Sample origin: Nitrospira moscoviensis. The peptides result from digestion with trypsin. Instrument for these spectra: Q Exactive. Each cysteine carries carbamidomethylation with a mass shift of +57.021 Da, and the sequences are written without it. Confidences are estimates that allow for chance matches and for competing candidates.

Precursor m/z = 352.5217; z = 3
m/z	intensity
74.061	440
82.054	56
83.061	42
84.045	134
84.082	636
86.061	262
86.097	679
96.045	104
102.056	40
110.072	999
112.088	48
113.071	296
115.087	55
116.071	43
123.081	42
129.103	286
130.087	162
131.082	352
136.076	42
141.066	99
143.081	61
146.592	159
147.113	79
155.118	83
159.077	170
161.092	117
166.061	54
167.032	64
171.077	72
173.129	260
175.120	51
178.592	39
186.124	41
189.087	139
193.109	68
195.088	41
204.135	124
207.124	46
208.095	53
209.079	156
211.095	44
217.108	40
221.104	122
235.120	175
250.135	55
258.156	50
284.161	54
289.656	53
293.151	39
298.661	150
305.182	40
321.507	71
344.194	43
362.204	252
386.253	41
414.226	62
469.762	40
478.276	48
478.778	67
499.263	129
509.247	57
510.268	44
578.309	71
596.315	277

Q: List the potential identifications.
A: GTTSLPHGTGK (confidence 99%)

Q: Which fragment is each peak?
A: 147.11: y1; 74.06: y1++; 204.14: y2; 305.18: y3; 362.20: y4; 499.26: y5; 250.14: y5++; 596.32: y6; 298.66: y6++; 159.08: b2; 129.10: y1-H2O; 130.09: y1-NH3; 186.12: y2-H2O; 344.19: y4-H2O; 578.31: y6-H2O; 289.66: y6-H2O++; 141.07: b2-H2O; 131.08: a2; 161.09: int TS-CO; 171.08: int TS-H2O; 189.09: int TS; 195.09: int HG; 207.12: int PH-CO; 235.12: int PH; 84.08: imm(K-NH3); 86.10: imm(L/I); 110.07: imm(H)

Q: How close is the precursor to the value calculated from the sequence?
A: The mass error is +2.4 ppm, as the calculated m/z is 352.5209.

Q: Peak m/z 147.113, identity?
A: m/z 147.113 corresponds to y1, i.e. the last residue (K), charge 1+.

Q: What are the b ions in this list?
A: b2.

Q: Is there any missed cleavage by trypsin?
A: No site was missed.